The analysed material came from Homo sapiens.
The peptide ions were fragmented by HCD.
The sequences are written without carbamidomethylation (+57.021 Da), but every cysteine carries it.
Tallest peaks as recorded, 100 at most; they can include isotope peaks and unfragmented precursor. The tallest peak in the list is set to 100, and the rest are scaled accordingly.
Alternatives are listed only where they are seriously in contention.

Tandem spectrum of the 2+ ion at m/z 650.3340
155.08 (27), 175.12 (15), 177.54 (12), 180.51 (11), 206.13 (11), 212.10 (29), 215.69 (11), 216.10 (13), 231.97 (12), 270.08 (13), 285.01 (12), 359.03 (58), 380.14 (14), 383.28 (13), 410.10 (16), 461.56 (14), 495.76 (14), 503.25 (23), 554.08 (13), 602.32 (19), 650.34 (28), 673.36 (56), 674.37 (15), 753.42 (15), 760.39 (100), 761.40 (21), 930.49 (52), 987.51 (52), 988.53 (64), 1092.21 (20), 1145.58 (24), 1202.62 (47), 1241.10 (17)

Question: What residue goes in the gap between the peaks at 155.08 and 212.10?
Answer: The step is 57.02; glycine (G) has residue mass 57.02 and matches it.

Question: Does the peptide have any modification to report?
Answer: None to report.

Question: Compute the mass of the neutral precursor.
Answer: Result 1298.653 Da; calc: (m/z − 1.00728) × 2.

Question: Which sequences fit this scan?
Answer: PGGTGGLSAVSSGPR [confident]

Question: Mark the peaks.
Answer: 760.39 -> y8, 988.53 -> y11 isotope, 673.36 -> y7, 930.49 -> y10, 987.51 -> y11, 1202.62 -> y14, 212.10 -> b3, 155.08 -> b2, 1145.58 -> y13, 503.25 -> y5, 761.40 -> y8 isotope, 602.32 -> y6, 175.12 -> y1, 674.37 -> y7 isotope, 216.10 -> internal GGT